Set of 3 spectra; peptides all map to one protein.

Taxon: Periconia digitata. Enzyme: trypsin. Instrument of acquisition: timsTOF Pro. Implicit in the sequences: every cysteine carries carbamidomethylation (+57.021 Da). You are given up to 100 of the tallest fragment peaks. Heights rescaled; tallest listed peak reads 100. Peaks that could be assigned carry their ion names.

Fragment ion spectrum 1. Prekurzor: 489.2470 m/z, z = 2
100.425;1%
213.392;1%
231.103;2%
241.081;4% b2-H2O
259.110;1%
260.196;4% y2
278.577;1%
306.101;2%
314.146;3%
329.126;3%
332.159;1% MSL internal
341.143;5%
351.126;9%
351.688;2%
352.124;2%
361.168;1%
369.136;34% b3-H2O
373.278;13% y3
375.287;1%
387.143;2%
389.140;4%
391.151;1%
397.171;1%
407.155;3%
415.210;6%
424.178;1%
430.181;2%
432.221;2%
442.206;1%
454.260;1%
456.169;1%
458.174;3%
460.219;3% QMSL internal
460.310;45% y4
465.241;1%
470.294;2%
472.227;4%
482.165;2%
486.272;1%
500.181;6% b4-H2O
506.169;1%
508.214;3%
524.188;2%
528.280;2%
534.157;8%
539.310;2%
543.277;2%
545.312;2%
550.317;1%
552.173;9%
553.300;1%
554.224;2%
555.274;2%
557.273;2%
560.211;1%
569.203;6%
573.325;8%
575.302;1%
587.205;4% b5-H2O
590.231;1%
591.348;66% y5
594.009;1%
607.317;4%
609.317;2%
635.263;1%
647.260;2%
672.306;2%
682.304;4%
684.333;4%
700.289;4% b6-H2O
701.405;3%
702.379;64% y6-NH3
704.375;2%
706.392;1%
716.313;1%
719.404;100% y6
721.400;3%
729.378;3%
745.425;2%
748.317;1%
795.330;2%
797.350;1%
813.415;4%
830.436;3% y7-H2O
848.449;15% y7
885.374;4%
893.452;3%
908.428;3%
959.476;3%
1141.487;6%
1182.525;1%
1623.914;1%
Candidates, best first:
  EEQMSLIK	99%

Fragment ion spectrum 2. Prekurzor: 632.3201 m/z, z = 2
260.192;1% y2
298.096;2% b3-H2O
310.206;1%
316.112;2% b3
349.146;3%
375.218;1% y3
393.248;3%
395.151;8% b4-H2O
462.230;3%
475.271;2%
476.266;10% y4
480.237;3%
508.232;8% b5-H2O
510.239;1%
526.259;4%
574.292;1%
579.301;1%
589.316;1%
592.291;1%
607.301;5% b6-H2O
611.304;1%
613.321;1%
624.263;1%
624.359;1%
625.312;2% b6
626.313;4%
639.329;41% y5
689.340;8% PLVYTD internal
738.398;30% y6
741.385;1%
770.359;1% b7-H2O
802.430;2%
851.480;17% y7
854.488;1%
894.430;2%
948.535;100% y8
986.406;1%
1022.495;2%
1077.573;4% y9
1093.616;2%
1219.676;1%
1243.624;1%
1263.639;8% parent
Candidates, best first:
  EGEPLVYTDIK	99%

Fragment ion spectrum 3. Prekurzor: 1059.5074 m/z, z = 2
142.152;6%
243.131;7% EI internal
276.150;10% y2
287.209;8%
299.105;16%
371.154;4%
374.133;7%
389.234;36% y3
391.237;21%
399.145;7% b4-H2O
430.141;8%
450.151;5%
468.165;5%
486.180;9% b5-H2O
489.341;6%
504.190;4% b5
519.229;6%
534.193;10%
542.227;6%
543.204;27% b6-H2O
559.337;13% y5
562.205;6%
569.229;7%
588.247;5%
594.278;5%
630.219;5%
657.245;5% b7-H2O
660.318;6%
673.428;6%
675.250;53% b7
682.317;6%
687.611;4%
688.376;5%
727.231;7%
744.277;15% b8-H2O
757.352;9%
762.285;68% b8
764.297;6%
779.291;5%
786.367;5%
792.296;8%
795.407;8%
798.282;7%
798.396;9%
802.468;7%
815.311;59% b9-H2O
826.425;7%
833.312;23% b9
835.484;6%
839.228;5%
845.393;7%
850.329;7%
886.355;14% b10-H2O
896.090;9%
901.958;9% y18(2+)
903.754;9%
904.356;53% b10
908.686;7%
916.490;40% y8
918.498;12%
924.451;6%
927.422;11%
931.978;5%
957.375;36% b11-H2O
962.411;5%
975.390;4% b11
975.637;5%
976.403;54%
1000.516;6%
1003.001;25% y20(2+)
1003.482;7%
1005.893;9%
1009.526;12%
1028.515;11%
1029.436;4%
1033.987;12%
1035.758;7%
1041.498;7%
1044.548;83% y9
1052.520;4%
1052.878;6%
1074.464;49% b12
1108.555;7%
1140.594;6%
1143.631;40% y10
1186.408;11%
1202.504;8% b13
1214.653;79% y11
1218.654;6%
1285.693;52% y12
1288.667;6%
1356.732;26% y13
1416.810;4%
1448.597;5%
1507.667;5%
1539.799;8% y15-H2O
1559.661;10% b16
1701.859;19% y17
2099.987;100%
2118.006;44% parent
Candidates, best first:
  [Acetyl]-ADSTSGNSAAAVQDEIAVLEK	99%

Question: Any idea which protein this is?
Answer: Tyrosine--tRNA ligase (PDIGIT_LOCUS8394, A0A9W4XKI3).

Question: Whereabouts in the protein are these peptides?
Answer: ADSTSGNSAAAVQDEIAVLEK (2-22), EEQMSLIK (57-64), EGEPLVYTDIK (337-347).

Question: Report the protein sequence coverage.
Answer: Coverage 9% (40/464 residues).